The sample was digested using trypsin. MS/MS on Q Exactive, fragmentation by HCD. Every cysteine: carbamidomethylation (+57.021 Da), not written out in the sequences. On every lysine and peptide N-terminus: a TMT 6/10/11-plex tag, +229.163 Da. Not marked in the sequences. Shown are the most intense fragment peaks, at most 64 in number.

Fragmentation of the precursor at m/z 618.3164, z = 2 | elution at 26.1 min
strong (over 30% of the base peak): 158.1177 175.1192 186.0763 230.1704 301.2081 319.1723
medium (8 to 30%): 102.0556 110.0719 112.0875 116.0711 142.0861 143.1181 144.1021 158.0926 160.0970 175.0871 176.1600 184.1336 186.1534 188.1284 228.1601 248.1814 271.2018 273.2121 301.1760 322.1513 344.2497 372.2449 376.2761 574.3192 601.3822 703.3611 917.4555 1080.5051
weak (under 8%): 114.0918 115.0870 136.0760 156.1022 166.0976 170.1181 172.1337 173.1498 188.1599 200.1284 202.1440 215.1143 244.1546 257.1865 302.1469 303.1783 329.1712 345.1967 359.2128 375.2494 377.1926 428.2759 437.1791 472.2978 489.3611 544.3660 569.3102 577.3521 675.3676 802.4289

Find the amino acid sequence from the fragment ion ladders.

A neutral mass of 1234.618 Da follows from the precursor at m/z 618.3164 with charge 2+.

b series, N-terminal end first, starting from the mass of a proton (1.007):
b1 301.2081: +300.2008 = A with the terminal +229.16
b2 372.2449: +71.0368 = A
b? 574.3192: +202.0743 = a gap consistent with A + M, or D + S
b? 703.3611: +129.0419 = E
b? 802.4289: +99.0678 = V
b? 917.4555: +115.0266 = D
Difference between MH+ less water and the last b ion: 300.16 = an unread stretch

These singly charged ions give only part of the sequence: AA(202.0743 Da)EVD(300.16 Da).

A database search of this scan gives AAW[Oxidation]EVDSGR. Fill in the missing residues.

202.0743 Da is W[Oxidation], whose residues add up to 202.074.
300.16 Da is SGR, whose residues add up to 300.155.
The peptide's calculated mass is 1234.615 Da.

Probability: 0.90
Ions assigned: 102.0556: immonium E, 112.0875: immonium R-NH3, 158.0926: y1-NH3, 175.1192: y1, 215.1143: y2-NH3, 230.1704: cleaved tag, 273.2121: a1, 301.2081: b1, 302.1469: y3-NH3, 319.1723: y3, 344.2497: a2, 372.2449: b2, 574.3192: b3, 675.3676: a4, 703.3611: b4, 802.4289: b5, 917.4555: b6